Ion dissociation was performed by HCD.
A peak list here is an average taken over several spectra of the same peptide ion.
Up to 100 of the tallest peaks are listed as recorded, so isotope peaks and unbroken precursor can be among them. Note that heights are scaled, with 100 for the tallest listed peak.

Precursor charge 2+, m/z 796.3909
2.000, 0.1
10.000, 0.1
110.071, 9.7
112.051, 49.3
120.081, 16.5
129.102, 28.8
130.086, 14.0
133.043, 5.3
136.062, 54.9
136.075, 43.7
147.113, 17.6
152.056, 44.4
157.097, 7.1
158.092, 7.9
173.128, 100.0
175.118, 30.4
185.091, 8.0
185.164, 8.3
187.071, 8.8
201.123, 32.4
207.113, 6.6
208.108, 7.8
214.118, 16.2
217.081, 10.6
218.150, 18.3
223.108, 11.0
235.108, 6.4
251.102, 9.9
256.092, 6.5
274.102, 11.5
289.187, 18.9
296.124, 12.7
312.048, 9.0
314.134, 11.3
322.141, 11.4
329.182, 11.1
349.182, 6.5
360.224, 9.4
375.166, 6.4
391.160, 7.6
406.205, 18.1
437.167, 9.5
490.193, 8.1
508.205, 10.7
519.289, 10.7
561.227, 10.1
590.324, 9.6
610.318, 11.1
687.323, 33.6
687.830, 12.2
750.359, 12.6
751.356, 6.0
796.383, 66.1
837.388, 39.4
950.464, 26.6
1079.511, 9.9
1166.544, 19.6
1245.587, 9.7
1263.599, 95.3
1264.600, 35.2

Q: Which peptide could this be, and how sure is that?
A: SIQPSELSC[+57.0215]ALGSSR
Assignment confidence: confident, 99%
Not ruled out: n/a

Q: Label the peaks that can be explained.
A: 173.128 (a2), 1263.599 (y12), 796.383 (precursor++), 837.388 (y8), 1264.600 (y12 13C), 687.323 (y13-H2O++), 201.123 (b2), 175.118 (y1), 950.464 (y9), 1166.544 (y11), 406.205 (y4), 296.124 (int(PSE-H2O)), 750.359 (y7), 687.830 (y13-H2O++ 13C), 314.134 (int(PSE)), 329.182 (b3), 519.289 (y5), 217.081 (int(SE)), 1079.511 (y10), 1245.587 (y12-H2O), 590.324 (y6), 490.193 (int(ELSC[+57.0215])), 185.091 (int(PS)), 158.092 (y1-NH3), 157.097 (int(PS-CO)), 349.182 (y3), 751.356 (y7 13C), 133.043 (Imm-C(cam))

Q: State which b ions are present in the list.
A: b2 and b3.

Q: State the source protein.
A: Transcriptional repressor MprA (mprA, P0ACR9), residues 71 to 85.